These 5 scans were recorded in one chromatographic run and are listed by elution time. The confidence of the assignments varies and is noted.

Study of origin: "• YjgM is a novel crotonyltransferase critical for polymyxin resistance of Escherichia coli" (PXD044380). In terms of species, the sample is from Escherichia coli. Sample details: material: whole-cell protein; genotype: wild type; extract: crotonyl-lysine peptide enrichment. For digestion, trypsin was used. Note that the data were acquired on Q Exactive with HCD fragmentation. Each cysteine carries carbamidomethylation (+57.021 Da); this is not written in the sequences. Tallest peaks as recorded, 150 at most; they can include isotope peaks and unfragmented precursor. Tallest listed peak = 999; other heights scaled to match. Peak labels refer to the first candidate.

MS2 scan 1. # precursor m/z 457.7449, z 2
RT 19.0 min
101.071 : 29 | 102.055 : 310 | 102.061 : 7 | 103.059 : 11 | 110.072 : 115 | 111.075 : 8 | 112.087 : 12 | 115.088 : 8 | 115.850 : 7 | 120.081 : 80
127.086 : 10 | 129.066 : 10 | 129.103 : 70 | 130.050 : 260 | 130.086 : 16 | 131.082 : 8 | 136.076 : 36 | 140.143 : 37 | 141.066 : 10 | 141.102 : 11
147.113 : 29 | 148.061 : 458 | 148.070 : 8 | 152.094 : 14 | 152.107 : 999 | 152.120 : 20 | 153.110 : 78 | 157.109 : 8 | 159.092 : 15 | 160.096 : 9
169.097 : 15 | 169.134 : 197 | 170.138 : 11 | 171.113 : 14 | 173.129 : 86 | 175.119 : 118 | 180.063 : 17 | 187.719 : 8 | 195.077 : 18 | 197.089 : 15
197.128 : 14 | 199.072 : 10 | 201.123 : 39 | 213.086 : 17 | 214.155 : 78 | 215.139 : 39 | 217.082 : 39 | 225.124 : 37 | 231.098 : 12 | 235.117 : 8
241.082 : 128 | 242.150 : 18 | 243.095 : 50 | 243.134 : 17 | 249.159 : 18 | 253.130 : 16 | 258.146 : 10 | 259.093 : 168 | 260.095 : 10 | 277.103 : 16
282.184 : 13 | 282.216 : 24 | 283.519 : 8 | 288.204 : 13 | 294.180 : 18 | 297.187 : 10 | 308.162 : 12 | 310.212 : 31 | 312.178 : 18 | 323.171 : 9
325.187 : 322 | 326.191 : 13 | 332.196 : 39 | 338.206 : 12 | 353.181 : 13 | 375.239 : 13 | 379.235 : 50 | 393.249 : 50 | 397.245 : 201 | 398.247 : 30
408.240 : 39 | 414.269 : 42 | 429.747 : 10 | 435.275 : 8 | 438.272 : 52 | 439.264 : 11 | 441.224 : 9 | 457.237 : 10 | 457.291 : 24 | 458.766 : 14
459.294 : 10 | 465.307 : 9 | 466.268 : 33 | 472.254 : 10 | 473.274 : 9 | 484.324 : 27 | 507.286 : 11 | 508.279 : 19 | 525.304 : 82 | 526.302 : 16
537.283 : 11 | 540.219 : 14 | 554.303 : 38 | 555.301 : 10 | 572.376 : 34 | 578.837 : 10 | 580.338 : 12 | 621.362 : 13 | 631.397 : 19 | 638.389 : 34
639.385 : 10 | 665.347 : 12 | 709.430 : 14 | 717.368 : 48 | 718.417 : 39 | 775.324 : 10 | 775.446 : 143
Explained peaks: 101.071 imm. Q, 102.055 imm. E, 103.059 imm. E iso1, 130.050 y1-H2O, 148.061 y1, 173.129 a2, 201.123 b2, 259.093 y2-H2O, 260.095 y2-H2O iso1, 277.103 y2, 379.235 b3-H2O, 397.245 b3, 398.247 b3 iso1, 438.272 int LK(cr)Q, 508.279 b4-NH3, 525.304 b4, 526.302 b4 iso1, 621.362 b5-NH3, 638.389 b5
Peptide call: SLK(cr)QLEE, 75% / none of these, 25%

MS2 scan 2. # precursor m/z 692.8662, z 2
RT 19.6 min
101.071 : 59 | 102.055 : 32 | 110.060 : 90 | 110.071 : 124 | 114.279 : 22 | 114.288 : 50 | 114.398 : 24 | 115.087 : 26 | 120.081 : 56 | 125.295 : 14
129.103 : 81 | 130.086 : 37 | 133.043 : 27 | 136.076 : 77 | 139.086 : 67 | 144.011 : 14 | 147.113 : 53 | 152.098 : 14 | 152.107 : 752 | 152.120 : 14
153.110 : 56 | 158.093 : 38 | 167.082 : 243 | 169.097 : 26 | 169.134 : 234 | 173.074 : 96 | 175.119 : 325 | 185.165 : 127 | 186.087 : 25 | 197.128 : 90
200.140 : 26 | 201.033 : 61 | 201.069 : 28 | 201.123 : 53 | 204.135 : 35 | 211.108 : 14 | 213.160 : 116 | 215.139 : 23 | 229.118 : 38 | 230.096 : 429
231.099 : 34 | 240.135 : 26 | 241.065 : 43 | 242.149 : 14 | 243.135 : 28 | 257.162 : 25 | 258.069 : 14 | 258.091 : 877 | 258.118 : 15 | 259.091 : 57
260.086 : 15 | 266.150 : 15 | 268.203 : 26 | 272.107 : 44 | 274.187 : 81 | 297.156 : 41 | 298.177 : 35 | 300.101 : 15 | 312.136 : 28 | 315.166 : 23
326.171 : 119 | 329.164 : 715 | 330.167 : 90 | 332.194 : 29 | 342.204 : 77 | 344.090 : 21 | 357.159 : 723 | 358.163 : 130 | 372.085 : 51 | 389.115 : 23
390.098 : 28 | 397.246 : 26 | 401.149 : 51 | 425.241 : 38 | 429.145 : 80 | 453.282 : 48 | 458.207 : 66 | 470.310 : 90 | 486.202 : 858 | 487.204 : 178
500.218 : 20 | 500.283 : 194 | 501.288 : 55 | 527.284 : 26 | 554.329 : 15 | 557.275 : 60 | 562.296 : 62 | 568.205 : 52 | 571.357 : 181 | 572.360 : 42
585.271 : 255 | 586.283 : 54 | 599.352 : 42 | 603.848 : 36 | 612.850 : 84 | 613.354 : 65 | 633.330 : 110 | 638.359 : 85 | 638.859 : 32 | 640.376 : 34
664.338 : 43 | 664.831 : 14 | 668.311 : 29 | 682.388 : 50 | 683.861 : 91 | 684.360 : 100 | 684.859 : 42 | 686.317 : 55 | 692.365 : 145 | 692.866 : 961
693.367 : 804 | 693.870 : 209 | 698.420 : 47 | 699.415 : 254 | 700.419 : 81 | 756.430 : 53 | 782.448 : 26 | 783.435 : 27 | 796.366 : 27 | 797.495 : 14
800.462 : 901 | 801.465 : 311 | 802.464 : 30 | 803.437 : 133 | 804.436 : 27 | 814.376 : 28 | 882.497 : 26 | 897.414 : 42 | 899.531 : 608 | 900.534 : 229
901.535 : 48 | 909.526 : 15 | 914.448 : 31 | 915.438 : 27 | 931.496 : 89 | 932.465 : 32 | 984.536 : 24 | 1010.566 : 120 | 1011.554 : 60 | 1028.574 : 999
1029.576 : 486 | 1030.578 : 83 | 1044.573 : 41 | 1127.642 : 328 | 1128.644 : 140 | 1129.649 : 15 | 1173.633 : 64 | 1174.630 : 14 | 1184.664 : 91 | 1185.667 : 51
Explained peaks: nothing assigned
Peptide call: none found

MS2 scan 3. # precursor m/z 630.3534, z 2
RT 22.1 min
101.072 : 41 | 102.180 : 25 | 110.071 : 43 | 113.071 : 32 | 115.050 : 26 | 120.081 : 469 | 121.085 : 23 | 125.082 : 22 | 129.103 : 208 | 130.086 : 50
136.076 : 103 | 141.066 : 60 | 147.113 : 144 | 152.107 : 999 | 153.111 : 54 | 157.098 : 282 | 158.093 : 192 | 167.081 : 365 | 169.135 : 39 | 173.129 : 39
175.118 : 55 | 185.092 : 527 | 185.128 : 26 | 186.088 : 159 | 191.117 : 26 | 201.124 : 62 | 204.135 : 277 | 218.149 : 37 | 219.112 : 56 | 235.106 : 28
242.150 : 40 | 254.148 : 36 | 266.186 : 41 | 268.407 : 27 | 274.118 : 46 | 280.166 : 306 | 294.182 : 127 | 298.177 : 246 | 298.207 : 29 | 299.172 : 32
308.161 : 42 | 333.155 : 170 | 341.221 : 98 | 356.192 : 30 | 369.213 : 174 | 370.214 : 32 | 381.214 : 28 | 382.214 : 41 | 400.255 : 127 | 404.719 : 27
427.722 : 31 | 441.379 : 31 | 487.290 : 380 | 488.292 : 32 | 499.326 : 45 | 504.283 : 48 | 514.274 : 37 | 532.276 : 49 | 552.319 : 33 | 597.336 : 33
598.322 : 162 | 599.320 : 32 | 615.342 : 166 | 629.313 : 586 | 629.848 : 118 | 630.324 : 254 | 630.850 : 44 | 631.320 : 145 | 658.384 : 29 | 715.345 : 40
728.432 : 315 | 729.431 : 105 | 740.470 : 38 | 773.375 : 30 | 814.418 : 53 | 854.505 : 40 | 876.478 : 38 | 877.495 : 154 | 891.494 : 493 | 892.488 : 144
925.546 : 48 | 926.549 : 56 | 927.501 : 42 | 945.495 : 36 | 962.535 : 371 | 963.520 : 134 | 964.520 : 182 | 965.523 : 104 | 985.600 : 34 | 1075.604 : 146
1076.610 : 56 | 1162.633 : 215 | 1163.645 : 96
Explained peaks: nothing assigned
Peptide call: unknown

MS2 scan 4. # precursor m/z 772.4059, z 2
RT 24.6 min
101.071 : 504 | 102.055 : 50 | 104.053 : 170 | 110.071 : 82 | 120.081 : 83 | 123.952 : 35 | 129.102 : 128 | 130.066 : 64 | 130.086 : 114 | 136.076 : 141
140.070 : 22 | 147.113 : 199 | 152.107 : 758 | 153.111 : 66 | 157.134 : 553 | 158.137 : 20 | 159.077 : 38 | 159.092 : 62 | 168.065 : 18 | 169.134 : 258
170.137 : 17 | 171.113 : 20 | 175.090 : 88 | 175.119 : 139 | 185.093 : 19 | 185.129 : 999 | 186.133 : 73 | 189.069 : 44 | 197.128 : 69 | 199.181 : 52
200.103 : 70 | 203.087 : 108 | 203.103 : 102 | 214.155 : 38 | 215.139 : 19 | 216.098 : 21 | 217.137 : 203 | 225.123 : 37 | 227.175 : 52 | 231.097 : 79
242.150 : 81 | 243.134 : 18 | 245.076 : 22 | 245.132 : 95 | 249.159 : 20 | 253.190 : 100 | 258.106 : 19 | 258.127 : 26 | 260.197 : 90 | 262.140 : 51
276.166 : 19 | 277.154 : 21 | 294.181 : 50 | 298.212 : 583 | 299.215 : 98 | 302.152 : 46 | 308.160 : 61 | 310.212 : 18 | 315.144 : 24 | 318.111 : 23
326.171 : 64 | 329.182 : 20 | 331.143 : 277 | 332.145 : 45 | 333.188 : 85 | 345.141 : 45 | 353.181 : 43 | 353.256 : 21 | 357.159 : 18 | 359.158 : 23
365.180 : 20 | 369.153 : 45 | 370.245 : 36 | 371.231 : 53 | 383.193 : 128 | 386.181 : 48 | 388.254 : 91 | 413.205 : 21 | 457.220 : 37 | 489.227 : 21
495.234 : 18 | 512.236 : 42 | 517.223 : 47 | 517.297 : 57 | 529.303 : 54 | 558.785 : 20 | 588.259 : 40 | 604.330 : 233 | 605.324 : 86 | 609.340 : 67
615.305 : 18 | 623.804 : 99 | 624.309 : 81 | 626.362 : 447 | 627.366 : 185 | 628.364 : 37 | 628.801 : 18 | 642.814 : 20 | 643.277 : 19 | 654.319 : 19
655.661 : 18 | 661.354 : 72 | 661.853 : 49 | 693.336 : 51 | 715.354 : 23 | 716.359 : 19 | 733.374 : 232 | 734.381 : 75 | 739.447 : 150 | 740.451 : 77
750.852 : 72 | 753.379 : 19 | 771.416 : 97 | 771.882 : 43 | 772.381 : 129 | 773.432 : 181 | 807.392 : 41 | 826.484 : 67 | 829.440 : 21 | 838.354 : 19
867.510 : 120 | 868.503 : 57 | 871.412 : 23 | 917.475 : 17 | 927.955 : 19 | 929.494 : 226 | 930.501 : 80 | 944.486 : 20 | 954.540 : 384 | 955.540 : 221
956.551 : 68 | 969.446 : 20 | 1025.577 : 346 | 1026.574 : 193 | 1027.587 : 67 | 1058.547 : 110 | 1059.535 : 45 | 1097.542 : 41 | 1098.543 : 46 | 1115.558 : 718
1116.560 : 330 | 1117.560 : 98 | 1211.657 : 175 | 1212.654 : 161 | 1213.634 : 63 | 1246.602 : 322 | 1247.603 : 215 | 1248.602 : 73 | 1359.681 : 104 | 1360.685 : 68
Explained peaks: nothing assigned
Peptide call: no peptide assigned

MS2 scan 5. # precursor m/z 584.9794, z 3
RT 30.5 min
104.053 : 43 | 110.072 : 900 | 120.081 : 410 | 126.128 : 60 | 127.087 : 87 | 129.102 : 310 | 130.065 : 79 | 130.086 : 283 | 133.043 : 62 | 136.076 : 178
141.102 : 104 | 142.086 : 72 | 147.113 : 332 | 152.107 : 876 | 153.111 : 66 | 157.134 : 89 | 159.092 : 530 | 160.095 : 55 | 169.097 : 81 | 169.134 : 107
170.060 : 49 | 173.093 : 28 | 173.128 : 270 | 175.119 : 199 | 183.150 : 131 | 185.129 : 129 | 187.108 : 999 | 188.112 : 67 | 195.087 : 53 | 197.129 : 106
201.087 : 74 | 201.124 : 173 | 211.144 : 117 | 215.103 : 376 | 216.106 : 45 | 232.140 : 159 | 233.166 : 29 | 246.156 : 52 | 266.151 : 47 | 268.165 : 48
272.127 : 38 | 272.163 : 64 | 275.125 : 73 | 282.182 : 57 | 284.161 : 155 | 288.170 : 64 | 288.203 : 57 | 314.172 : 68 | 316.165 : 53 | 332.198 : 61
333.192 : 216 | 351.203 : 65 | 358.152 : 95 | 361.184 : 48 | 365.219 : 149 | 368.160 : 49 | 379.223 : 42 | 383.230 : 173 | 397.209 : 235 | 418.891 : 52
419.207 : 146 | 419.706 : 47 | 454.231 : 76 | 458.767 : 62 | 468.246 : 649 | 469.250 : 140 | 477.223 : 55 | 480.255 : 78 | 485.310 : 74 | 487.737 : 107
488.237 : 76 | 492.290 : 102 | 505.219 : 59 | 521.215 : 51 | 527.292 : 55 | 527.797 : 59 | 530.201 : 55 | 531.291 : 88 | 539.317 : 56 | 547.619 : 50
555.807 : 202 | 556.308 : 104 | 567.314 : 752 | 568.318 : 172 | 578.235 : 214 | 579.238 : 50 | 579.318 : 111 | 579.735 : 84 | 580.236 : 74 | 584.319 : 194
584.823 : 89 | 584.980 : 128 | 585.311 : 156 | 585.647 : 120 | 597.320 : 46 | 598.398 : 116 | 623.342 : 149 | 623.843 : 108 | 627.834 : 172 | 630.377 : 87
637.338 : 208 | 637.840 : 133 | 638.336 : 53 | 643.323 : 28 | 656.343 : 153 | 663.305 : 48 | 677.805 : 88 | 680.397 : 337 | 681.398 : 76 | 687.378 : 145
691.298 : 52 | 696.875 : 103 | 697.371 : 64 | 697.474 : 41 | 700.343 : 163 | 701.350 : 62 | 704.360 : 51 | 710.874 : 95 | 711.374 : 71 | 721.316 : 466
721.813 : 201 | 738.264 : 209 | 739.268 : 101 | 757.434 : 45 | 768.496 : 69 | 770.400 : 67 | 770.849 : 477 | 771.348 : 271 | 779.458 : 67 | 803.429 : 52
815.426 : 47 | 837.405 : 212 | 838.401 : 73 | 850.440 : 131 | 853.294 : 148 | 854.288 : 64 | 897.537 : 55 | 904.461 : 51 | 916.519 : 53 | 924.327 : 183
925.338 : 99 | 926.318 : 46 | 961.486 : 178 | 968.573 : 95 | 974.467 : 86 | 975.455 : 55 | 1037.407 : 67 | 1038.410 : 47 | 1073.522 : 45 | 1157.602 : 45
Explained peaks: nothing assigned
Peptide call: no confident match